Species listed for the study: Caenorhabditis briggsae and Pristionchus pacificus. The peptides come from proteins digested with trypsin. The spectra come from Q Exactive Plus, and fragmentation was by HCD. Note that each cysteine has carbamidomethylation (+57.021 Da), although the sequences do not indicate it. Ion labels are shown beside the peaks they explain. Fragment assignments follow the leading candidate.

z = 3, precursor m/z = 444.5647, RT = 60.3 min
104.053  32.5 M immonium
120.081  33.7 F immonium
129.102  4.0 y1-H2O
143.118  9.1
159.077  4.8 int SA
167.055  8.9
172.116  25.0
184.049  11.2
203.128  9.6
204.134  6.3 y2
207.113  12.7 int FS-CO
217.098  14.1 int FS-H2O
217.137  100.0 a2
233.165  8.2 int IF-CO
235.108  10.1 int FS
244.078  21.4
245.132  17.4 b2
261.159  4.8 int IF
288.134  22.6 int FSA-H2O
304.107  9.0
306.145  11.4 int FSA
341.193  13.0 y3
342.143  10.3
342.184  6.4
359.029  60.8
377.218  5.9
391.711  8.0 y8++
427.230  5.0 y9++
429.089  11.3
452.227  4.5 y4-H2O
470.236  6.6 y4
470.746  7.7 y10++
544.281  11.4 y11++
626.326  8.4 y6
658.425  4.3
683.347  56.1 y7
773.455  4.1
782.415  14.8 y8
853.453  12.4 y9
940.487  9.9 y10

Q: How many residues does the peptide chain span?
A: A total of 13 residues.

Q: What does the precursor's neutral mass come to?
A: 1330.672 Da, where the mass equals 3 times (m/z − 1.00728).

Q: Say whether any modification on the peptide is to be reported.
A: No, none to report.

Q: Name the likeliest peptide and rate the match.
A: {"MIFSAVGGVEHGK": "very strong"}

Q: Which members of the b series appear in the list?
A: b2.

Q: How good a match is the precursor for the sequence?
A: By calculation the m/z is 444.5641, which means an error of +1.4 ppm.

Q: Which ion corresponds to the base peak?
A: The ion a2 gives the peak at m/z 217.137; it corresponds to the first 2 residues (MI), charge 1+, minus CO.

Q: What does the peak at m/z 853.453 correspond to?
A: At m/z 853.453: y9, corresponding to the last 9 residues (AVGGVEHGK), charge 1+.